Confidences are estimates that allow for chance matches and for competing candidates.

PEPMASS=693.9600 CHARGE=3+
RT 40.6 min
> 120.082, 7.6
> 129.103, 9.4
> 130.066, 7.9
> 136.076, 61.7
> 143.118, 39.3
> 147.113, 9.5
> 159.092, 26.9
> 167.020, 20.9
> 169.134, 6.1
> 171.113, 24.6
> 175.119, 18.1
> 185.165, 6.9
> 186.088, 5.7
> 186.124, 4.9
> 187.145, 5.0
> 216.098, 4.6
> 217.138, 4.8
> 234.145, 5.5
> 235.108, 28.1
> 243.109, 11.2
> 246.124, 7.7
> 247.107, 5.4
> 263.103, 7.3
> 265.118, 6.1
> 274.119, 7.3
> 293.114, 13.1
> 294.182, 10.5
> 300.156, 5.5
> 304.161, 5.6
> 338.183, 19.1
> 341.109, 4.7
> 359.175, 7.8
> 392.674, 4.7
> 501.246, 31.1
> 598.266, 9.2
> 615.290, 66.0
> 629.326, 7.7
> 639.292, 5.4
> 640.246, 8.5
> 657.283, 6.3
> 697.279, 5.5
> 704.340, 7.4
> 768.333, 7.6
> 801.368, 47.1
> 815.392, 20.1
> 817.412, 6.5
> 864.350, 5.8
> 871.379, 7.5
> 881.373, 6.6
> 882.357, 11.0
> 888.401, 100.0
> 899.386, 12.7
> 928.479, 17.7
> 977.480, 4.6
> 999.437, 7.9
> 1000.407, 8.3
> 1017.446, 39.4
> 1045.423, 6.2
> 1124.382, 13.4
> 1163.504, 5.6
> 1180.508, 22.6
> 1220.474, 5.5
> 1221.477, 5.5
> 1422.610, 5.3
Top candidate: GLEDNQGGQYESWNYYR with an M+1 precursor
Posterior probability: 90%
Molecular formula: C91H123N25O32
Intensity explained: 69%
Protein's organism: Homo sapiens
Order not shown by the fragments: G1-L2, D4-Q6, G7-Q9
Fragment annotation:
m/z 888.401: y(6)
m/z 615.290: y(4)
m/z 136.076: Imm-Y
m/z 801.368: y(5)
m/z 1017.446: y(7)
m/z 143.118: a(2)
m/z 501.246: y(3)
m/z 159.092: Imm-W
m/z 171.113: b(2)
m/z 1180.508: y(8)
m/z 338.183: y(2)
m/z 175.119: y(1)
m/z 293.114: int(YE)
m/z 899.386: b(9)
m/z 243.109: int(NQ)
m/z 882.357: b(9)-NH3
m/z 598.266: y(4)-NH3
m/z 999.437: y(7)-H2O
m/z 246.124: int(SW-CO)
m/z 871.379: y(6)-NH3
m/z 274.119: int(SW)
m/z 881.373: b(9)-H2O
m/z 657.283: b(6)
m/z 1045.423: b(10)-NH3
m/z 265.118: int(YE-CO)
m/z 186.088: int(QG)
m/z 697.279: b(7)-NH3
m/z 300.156: b(3)
m/z 1422.610: y(11)
m/z 392.674: y(5)-NH3++

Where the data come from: Source organism: Homo sapiens. The enzyme used for digestion was trypsin. Which fragmentation method? HCD.